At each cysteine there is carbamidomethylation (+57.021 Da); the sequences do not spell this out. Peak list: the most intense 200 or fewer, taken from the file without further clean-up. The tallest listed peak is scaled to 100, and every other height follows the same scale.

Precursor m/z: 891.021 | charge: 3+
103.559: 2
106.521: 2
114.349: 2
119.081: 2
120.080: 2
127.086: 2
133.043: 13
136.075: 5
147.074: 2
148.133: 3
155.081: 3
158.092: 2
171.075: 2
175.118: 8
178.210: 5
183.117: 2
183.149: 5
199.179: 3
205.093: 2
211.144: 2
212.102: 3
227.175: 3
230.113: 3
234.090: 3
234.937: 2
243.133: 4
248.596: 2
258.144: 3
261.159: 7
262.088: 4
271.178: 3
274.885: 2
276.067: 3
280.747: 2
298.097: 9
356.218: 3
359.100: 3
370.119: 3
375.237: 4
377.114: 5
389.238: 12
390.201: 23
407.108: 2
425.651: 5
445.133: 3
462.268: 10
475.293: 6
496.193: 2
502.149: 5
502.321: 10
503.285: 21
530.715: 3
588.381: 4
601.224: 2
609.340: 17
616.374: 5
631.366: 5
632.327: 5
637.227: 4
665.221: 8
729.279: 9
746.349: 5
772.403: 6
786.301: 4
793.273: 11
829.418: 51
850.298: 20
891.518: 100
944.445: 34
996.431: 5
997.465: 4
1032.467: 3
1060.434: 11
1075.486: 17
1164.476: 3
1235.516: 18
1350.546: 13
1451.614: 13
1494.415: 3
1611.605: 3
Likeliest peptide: CHM[Oxidation]GYQGPLCTDCMDGYFSSLR, near certain, 99%
Share of listed intensity explained: 55% | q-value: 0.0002 | Neutral mass: 2670.041 Da
Ions assigned:
120.08,imm(F)
127.09,GP-CO internal
133.04,a1
136.08,imm(Y)
155.08,GP internal
158.09,y1-NH3
175.12,y1
183.15,PL-CO internal
211.14,PL internal
234.09,CT-CO internal
262.09,CT internal
271.18,y2-NH3
276.07,DC internal
298.10,b2
359.10,CTD-H2O internal
375.24,y3
377.11,CTD internal
407.11,DCM internal
425.65,b7^2+
445.13,b3
462.27,y4
502.15,b4
530.72,b9^2+
609.34,y5
665.22,b5
729.28,b6-CH4SO
772.40,y6
786.30,b7-CH4SO
793.27,b6
829.42,y7
850.30,b7
944.45,y8
996.43,b9-CH4SO
1060.43,b9
1075.49,y9
1235.52,y10
1350.55,y11
1451.61,y12
1611.61,y13

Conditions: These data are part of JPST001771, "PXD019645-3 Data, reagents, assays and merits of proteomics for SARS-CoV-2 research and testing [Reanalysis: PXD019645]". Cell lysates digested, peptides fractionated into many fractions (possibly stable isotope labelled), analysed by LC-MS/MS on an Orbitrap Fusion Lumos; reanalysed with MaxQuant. Cleavage enzyme: trypsin. Tandem mass spectra were obtained on Orbitrap Fusion Lumos.